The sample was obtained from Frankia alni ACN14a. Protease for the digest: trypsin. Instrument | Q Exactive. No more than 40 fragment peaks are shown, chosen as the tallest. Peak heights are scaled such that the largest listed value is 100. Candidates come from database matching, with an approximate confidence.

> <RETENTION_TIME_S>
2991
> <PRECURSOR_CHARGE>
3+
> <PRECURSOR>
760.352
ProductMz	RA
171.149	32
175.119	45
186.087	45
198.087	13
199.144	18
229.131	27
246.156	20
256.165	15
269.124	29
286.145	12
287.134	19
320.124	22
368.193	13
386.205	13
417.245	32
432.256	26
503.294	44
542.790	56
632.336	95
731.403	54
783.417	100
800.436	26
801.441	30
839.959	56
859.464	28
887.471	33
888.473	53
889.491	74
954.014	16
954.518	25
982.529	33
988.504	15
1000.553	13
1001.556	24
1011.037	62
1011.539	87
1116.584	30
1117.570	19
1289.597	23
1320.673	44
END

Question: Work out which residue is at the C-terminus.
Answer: Arginine (R).

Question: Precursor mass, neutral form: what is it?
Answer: Taking the proton mass 1.00728 off the m/z and then multiplying by 3 gives 2278.034 Da.

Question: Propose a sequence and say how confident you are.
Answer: GGTAVADFGDVGDEEQVEASVAR - confident

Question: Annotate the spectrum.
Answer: {"175.119": "y1", "198.087": "b3-18", "229.131": "y2-17", "246.156": "y2", "269.124": "b4-18", "287.134": "b4", "320.124": "internal DFG", "368.193": "b5-18", "386.205": "b5", "432.256": "y4", "503.294": "y5", "632.336": "y6", "731.403": "y7", "859.464": "y8", "988.504": "y9", "1289.597": "y12"}

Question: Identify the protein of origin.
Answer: Short-chain dehydrogenase/reductase (FRAAL3422, Q0RK92), residues 63 to 85.

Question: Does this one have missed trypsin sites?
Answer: No site was missed.

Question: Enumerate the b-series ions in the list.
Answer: b4 and b5.